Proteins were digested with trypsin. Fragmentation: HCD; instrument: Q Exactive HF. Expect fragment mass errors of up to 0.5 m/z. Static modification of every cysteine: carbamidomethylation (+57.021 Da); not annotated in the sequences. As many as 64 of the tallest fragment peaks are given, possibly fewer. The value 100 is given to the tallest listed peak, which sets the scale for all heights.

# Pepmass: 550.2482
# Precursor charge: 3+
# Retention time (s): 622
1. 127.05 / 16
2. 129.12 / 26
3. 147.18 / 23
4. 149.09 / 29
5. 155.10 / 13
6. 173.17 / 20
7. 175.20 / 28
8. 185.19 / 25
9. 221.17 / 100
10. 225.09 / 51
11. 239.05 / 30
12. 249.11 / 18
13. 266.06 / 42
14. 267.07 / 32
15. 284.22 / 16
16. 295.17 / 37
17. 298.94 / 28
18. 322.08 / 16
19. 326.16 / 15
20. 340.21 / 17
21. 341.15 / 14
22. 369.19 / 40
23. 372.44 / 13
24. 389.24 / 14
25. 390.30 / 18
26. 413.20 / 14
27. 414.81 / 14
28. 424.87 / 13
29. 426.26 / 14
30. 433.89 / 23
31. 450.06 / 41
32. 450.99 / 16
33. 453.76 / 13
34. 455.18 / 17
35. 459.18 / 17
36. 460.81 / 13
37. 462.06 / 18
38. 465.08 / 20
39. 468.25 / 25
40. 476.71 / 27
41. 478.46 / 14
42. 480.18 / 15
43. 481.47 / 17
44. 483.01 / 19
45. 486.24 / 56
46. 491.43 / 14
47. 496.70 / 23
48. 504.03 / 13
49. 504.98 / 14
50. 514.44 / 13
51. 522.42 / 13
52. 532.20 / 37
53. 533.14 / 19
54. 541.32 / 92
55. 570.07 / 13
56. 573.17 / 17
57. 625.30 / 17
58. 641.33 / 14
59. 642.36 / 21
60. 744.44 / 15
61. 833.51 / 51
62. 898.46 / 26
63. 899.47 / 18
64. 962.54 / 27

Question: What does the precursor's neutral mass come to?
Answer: From (m/z − 1.00728) × 3 we get 1647.723 Da.

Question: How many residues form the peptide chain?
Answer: 14 residues in total.

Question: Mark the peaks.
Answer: 147.18 y(1) +K; 284.22 y(2) +H; 541.32 y(4) +PC; 642.36 y(5) +T; 433.89 y(7)^2 +SH; 491.43 y(8)^2 +D; 340.21 b(3) +AMH; 468.25 b(4) +Q; 129.12 y(1)-H2O; 426.26 y(3)-H2O; 625.30 y(5)-NH3; 185.19 b(2)-H2O; 175.20 a(2)

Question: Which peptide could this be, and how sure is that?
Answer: AMHQVTDSHTPCHK
Assignment confidence: 99%

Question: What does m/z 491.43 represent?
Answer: The annotation at m/z 491.43 is y(8)^2, which stands for the last 8 residues (DSHTPCHK), charge 2+.

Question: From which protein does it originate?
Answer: Unconventional prefoldin RPB5 interactor 1 (URI1, O94763), residues 257 to 270.

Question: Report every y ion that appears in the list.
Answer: y1, y2, y4, y5, y7 and y8.

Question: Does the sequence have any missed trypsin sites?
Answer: Count: 0.